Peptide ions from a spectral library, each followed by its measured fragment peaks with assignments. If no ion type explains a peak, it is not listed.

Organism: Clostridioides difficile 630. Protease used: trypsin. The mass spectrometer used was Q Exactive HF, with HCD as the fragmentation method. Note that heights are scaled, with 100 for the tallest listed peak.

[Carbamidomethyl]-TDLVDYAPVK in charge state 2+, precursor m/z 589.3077
[129.103] 100.0 "y1-H2O"
[130.087] 37.9 "y1-NH3"
[131.082] 37.5 "a1"
[136.076] 92.9 "imm Y"
[147.113] 63.8 "y1"
[159.076] 11.1 "b1"
[246.108] 10.6 "a2"
[256.093] 14.6 "b2-H2O"
[274.103] 98.5 "b2"
[328.188] 8.2 "int(DLV)"
[343.235] 99.0 "y3"
[378.169] 9.6 "int(VDY)"
[387.186] 11.4 "b3"
[414.272] 13.6 "y4"
[577.338] 10.5 "y5"
[692.361] 50.7 "y6"
[791.432] 50.1 "y7"
[904.509] 29.2 "y8"
[1019.543] 13.1 "y9"
Probability: 85%

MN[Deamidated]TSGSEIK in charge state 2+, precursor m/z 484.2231
[102.055] 4.9 "imm E"
[104.053] 89.9 "imm M"
[129.103] 63.2 "y1-H2O"
[130.086] 27.5 "y1-NH3"
[147.113] 34.1 "y1"
[247.075] 11.6 "b2"
[260.197] 24.4 "y2"
[348.122] 3.3 "b3"
[361.135] 11.5 "int(N[Deamidated]TSG)"
[371.231] 3.0 "y3-H2O"
[476.271] 3.9 "y4"
[533.291] 18.6 "y5"
[620.328] 43.7 "y6"
[721.373] 29.1 "y7"
[818.392] 5.1 "y8-H2O"
[836.400] 100.0 "y8"
Probability: 99%

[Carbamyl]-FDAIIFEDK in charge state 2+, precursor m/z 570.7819
[120.081] 100.0 "imm F"
[129.102] 14.2 "y1-H2O"
[130.086] 2.9 "y1-NH3"
[147.113] 16.0 "y1"
[157.134] 2.7 "int(AI-CO)"
[163.087] 68.1 "a1"
[185.129] 2.1 "int(AI)"
[187.072] 2.7 "int(DA)"
[191.082] 34.6 "b1"
[199.180] 1.7 "int(II-CO)"
[227.175] 3.7 "int(II)"
[233.165] 9.8 "int(IF-CO)"
[244.129] 3.1 "y2-H2O"
[249.123] 2.1 "int(FE-CO)"
[261.162] 11.7 "int(IF)"
[262.140] 41.7 "y2"
[277.118] 2.2 "int(FE)"
[298.215] 3.1 "int(AII)"
[300.157] 11.8 "int(DAI)"
[306.109] 70.3 "b2"
[349.152] 7.4 "a3"
[373.173] 19.2 "y3-H2O"
[377.145] 34.1 "b3"
[390.205] 2.1 "int(IFE)"
[391.180] 14.2 "y3"
[392.146] 8.5 "int(FED)"
[413.239] 2.6 "int(DAII)"
[490.231] 3.5 "b4"
[505.233] 2.9 "int(IFED)"
[538.252] 45.1 "y4"
[651.335] 51.7 "y5"
[764.419] 17.5 "y6"
[835.456] 18.4 "y7"
[950.484] 18.4 "y8"
Probability: 90%

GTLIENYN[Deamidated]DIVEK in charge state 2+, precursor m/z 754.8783
[129.103] 23.9 "y1-H2O"
[130.087] 13.3 "y1-NH3"
[136.076] 18.0 "imm Y"
[141.066] 2.8 "b2-H2O"
[147.113] 21.1 "y1"
[159.076] 4.8 "b2"
[187.144] 2.6 "int(TL-CO)"
[199.180] 16.4 "int(LI-CO)"
[201.123] 3.6 "int(DI-CO)"
[215.139] 11.6 "int(TL)"
[227.176] 4.8 "int(LI)"
[229.118] 3.1 "int(DI)"
[243.135] 6.0 "int(IE)"
[254.150] 100.0 "b3-H2O"
[258.145] 12.2 "y2-H2O"
[272.160] 19.5 "b3"
[276.156] 17.2 "y2"
[344.147] 4.2 "int(N[Deamidated]DI)"
[357.251] 5.7 "a4"
[375.226] 20.0 "y3"
[385.249] 3.3 "b4"
[394.124] 5.4 "int(YN[Deamidated]D)"
[488.306] 20.3 "y4"
[603.331] 26.9 "y5"
[611.295] 3.3 "b6-NH3"
[718.366] 41.1 "y6"
[881.424] 23.6 "y7"
[978.449] 4.2 "y8-NH3"
[995.464] 32.2 "y8"
[1106.504] 14.2 "y9-H2O"
[1107.489] 6.6 "y9-NH3"
[1124.517] 43.9 "y9"
[1237.598] 10.0 "y10"
Probability: 99%